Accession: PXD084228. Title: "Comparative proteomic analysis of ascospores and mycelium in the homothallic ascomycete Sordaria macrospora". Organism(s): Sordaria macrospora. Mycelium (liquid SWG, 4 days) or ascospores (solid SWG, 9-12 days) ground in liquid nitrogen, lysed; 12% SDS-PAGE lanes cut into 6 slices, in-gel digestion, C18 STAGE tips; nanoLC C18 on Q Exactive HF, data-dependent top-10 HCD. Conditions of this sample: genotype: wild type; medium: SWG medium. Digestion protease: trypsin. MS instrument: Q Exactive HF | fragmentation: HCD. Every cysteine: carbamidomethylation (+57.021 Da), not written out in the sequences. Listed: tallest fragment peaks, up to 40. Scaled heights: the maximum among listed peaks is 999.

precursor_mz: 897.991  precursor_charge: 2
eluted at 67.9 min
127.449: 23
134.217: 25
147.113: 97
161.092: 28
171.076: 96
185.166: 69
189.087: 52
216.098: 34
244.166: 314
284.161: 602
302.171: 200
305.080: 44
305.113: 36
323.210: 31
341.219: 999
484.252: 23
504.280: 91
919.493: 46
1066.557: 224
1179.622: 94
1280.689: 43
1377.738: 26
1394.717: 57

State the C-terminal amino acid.
Residue: lysine (K).

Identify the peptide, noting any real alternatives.
STLVNTLFNTSLYPPK
Conf.: secure

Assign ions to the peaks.
147.113 is y1, 161.092 is a2, 171.076 is b2-H2O, 189.087 is b2, 216.098 is internal NT, 244.166 is y2, 284.161 is b3-H2O, 302.171 is b3, 323.210 is y3-H2O, 341.219 is y3, 504.280 is y4, 919.493 is y8, 1066.557 is y9, 1280.689 is y11

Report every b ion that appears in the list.
b2 and b3.

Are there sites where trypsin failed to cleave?
Count: 0.

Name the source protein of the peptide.
Septin-type G domain-containing protein (SMACR_00919, A0A8S8ZRU6), residues 97 to 112.

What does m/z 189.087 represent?
m/z 189.087 is labelled b2, which refers to the first 2 residues (ST), charge 1+.